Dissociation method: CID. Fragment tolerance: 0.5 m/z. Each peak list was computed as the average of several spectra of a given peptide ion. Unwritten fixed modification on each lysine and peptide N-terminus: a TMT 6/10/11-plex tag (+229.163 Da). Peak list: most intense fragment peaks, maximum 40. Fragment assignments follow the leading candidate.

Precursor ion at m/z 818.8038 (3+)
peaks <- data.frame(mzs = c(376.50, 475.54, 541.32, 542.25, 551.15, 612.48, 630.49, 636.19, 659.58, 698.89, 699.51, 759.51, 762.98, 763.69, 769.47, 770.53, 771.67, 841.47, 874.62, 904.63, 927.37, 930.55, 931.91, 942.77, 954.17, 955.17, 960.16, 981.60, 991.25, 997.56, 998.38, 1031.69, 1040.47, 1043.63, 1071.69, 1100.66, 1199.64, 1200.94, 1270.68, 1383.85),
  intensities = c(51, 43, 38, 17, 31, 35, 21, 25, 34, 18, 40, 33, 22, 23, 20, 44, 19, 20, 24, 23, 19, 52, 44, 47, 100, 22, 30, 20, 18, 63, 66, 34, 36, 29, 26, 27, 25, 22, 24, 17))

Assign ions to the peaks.
  376.50 y1
  475.54 y2
  551.15 b10++
  612.48 y3
  630.49 b4
  636.19 b12++
  699.51 y4
  759.51 b5
  762.98 y13++
  770.53 y5
  771.67 y5 isotope
  841.47 y6
  930.55 b8
  942.77 y7
  981.60 b19-H2O++
  1040.47 b20++
  1043.63 b9
  1071.69 y8
  1100.66 b10
  1199.64 b11
  1270.68 b12
  1383.85 b13

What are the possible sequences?
STLVEGGGIGVAIETAASHVK
Match confidence: 0.99

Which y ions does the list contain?
y1, y2, y3, y4, y5, y6, y7, y8 and y13.

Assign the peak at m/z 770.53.
m/z 770.53 is assigned as y5, that is, the last 5 residues (ASHVK), charge 1+.